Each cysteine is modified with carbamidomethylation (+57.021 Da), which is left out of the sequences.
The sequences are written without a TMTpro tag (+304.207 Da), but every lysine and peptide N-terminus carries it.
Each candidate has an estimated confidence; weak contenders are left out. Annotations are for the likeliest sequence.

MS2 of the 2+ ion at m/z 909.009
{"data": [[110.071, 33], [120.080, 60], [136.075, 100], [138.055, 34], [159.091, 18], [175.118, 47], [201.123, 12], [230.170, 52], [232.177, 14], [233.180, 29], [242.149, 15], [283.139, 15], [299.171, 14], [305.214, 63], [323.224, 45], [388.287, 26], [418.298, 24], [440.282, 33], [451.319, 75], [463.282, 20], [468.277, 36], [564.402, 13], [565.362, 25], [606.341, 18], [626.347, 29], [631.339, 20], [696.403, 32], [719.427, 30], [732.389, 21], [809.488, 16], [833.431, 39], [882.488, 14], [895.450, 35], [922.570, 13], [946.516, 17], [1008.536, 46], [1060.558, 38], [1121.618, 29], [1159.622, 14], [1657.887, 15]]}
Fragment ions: 451.319: y1, 565.362: y2, 696.403: y3, 809.488: y4, 922.570: y5, 468.277: b1, 631.339: b2, 732.389: b3, 895.450: b4, 1008.536: b5, 1121.618: b6, 440.282: a1, 136.075: imm Y, 305.214: cleaved tag
Top candidate: YYTYLIMNK 99%
Order not fixed by the main ion series: none

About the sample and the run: Species of origin: Homo sapiens. The sample was digested using trypsin. The peptide ions were fragmented by HCD; the mass spectrometer was Orbitrap Exploris 480.